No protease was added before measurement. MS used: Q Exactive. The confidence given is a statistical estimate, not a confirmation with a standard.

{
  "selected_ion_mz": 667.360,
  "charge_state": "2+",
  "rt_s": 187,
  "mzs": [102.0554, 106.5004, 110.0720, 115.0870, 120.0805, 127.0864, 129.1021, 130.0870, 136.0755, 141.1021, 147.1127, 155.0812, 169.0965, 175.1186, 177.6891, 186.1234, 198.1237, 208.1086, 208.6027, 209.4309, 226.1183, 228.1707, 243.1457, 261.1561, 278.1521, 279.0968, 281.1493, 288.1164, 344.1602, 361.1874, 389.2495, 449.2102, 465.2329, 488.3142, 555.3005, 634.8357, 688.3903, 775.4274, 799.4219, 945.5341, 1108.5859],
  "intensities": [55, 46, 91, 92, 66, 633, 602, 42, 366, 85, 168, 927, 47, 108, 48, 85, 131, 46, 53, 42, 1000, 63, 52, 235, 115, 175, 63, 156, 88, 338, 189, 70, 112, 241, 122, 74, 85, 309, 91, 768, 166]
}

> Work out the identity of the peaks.
  147.1127 y1 +K
  261.1561 y2 +N
  389.2495 y3 +K
  488.3142 y4 +V
  688.3903 y6 +AE
  775.4274 y7 +S
  945.5341 y9 +GL
  1108.5859 y10 +Y
  155.0812 b2 +GP
  226.1183 b3 +A
  129.1021 y1-H2O
  130.0870 y1-NH3
  243.1457 y2-H2O
  208.1086 b3-H2O
  127.0864 a2
  198.1237 a3
  141.1021 int PA-CO
  169.0965 int PA
  228.1707 int VK
  288.1164 int SAE
  102.0554 immonium E
  136.0755 immonium Y

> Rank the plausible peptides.
- GPAYGLSAEVKNK	99%